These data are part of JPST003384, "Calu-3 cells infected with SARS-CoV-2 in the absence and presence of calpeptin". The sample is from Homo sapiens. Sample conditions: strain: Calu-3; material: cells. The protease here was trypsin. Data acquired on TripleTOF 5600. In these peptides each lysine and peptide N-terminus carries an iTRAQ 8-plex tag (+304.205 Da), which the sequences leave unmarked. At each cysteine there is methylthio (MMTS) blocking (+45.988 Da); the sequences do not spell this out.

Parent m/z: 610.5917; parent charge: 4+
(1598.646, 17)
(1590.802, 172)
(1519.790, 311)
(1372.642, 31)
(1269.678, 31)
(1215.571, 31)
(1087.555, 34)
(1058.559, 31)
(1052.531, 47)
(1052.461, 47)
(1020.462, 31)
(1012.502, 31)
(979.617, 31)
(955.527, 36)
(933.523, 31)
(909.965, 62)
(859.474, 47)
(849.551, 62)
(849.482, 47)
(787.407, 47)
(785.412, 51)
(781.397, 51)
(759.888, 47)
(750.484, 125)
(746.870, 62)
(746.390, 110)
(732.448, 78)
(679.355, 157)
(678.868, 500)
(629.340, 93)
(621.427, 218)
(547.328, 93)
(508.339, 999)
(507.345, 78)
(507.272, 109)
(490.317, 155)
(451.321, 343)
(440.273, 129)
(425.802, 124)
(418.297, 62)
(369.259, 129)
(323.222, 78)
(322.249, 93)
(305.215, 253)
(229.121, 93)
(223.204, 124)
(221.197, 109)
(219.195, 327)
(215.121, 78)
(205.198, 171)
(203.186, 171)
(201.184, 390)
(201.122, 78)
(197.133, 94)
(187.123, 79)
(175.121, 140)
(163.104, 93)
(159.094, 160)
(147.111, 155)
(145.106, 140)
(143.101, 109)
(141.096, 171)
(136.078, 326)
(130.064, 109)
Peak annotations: [(451.321, "y1"), (508.339, "y2"), (621.427, "y3"), (849.551, "y5"), (369.259, "b1^2"), (425.802, "b2^2"), (490.317, "b3^2"), (678.868, "b6^2"), (1519.790, "b7"), (1590.802, "b8"), (909.965, "b10^2"), (732.448, "y4-H2O"), (787.407, "b8-NH3^2"), (136.078, "immonium Y"), (305.215, "whole tag")]
Candidate peptides:
#1 KIENCNYAVELGK [0.65]
#2 KLENCNYAVELGK [0.35]
I/L variants: identical fragment masses.
Measured neutral mass: 2438.338 Da